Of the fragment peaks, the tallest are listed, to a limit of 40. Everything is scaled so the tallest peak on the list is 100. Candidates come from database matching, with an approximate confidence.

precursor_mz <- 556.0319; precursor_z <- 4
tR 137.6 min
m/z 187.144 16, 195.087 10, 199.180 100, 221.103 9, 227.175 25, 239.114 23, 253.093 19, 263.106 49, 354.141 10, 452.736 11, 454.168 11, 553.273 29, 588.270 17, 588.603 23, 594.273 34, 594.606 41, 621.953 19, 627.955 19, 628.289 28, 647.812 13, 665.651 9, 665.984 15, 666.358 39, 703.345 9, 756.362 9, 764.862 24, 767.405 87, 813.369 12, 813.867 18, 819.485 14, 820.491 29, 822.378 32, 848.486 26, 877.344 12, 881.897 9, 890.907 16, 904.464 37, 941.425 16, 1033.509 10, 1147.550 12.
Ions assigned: {"553.273": "y4", "666.358": "y5 +L", "767.405": "y6 +T", "904.464": "y7 +H", "452.736": "y7++", "1033.509": "y8 +E", "1147.550": "y9 +N", "647.812": "y10++ +F", "764.862": "y12++ +SF", "822.378": "y13++ +D", "890.907": "y14++ +H", "594.273": "y14+++", "941.425": "y15++ +T", "627.955": "y15+++", "665.651": "y16+++ +I", "703.345": "y17+++ +L", "227.175": "b2 +LL", "813.369": "y13-H2O++", "813.867": "y13-NH3++", "881.897": "y14-H2O++", "199.180": "a2", "221.103": "TH-H2O internal", "239.114": "TH internal", "253.093": "HD internal", "354.141": "THD internal", "594.606": "y14+++ isotope", "628.289": "y15+++ isotope", "665.984": "y16+++ isotope"}
Putative peptide: LLITHDSFFNEHTLYQSR [99%]
Mods: none
Formula: C101H149N27O30
Explained intensity: 75%
Cleavages seen: 13 of 17

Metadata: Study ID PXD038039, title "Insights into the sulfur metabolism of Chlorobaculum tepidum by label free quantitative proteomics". In terms of species, the sample is from Chlorobaculum tepidum TLS. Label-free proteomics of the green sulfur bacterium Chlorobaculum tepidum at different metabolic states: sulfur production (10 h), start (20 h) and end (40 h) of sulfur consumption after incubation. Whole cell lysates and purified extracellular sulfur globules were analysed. Peptides were generated by digestion with trypsin. The fragments were produced by HCD.